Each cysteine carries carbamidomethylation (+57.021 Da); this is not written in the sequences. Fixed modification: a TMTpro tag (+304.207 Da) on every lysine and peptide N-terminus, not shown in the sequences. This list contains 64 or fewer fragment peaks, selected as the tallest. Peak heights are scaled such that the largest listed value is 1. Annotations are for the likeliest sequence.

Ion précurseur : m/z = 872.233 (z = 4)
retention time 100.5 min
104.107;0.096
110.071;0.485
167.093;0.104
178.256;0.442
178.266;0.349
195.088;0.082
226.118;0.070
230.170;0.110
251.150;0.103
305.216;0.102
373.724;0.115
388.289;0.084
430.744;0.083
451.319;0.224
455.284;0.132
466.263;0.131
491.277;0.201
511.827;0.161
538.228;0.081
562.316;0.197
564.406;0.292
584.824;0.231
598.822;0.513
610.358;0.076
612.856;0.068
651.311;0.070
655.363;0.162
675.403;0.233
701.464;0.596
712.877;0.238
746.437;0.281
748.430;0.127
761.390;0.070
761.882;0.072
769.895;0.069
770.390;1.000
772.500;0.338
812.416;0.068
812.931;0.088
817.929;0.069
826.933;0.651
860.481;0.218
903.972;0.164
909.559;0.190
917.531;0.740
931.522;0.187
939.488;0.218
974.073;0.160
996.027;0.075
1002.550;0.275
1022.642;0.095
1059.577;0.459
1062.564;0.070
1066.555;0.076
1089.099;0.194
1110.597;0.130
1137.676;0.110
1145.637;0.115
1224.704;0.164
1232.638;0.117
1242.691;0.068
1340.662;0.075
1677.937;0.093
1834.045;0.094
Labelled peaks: no ion series assigned
Peptide: no reliable match
Precursor neutral mass: 3484.903 Da

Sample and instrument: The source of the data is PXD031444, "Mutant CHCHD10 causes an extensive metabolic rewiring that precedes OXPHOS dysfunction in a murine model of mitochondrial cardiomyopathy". Derived from Mus musculus. Sample conditions: material: heart. Digestion: trypsin. Data were collected with HCD fragmentation on Orbitrap Fusion Lumos.